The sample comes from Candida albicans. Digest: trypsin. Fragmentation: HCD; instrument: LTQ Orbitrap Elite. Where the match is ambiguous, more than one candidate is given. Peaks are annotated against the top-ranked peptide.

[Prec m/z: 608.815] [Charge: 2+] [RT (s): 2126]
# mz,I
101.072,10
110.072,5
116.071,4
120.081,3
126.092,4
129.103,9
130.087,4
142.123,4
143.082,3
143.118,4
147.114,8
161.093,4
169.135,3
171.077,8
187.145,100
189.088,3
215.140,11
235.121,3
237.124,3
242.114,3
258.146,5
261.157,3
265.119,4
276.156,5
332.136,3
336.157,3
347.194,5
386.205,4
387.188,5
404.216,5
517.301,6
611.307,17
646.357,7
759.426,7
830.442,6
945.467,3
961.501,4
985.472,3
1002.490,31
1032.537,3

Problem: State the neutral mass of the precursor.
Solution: 1215.615 Da, found by subtracting 1.00728 from the m/z and multiplying the difference by 2.

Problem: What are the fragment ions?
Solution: 101.072 (imm Q), 129.103 (y1-H2O), 130.087 (y1-NH3), 147.114 (y1), 187.145 (a2), 215.140 (b2), 258.146 (y2-H2O), 276.156 (y2), 386.205 (y3-H2O), 387.188 (b4), 404.216 (y3), 517.301 (y4), 830.442 (y7), 945.467 (y8), 985.472 (y9-NH3), 1002.490 (y9)

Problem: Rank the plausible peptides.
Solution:
- TIGDANQLQEK (confidence 99%)